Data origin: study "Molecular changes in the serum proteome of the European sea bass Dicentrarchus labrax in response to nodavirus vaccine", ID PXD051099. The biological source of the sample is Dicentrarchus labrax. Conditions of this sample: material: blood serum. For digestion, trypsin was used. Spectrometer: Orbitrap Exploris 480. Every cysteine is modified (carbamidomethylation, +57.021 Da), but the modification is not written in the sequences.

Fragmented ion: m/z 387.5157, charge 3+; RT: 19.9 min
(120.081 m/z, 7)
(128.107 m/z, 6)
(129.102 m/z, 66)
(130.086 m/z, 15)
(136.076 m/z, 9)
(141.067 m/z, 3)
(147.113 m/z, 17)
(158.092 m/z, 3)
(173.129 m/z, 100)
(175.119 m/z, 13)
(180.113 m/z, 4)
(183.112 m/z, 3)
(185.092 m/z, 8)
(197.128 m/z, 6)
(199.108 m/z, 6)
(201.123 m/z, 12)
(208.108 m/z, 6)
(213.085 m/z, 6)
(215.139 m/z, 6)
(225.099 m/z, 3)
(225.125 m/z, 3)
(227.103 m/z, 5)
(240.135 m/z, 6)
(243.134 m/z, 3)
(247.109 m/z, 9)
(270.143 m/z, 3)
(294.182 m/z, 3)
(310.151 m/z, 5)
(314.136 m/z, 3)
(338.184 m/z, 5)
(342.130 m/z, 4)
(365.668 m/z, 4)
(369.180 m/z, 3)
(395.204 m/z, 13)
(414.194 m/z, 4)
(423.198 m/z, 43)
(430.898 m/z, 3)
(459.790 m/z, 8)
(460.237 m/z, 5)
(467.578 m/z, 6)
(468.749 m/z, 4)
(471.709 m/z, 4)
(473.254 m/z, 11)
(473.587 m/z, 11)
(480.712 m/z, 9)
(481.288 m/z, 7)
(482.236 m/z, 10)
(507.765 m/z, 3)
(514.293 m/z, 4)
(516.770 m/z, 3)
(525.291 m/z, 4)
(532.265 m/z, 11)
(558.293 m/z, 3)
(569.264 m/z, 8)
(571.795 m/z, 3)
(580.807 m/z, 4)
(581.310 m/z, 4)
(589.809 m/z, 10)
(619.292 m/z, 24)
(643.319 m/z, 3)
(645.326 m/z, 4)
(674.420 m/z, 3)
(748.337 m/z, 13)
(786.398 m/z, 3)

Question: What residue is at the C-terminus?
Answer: Residue: arginine (R).

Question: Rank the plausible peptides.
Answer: SIDPESHGYR, 0.99

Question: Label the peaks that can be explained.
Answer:
136.076 → Imm-Y
158.092 → y1-NH3
173.129 → a2
175.119 → y1
183.112 → b2-H2O
185.092 → internal-DP-CO
199.108 → internal-PE-CO
201.123 → b2
213.085 → internal-DP
225.099 → internal-SH
227.103 → internal-PE
310.151 → y5++
314.136 → internal-PES
338.184 → y2
342.130 → internal-DPE
365.668 → y6-H2O++
395.204 → y3
414.194 → y7-H2O++
423.198 → y7++
471.709 → y8-H2O++
480.712 → y8++
532.265 → y4
619.292 → y5
748.337 → y6

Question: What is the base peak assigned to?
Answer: The ion at m/z 173.129 is a2, corresponding to the first 2 residues (SI), charge 1+, minus CO.

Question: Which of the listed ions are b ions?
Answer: b2.

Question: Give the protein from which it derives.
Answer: Fibrinogen C-terminal domain-containing protein (LOC127374614, A0A8C4DSV2), residues 163 to 172.

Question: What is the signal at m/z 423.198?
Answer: The annotation at m/z 423.198 is y7++, which stands for the last 7 residues (PESHGYR), charge 2+.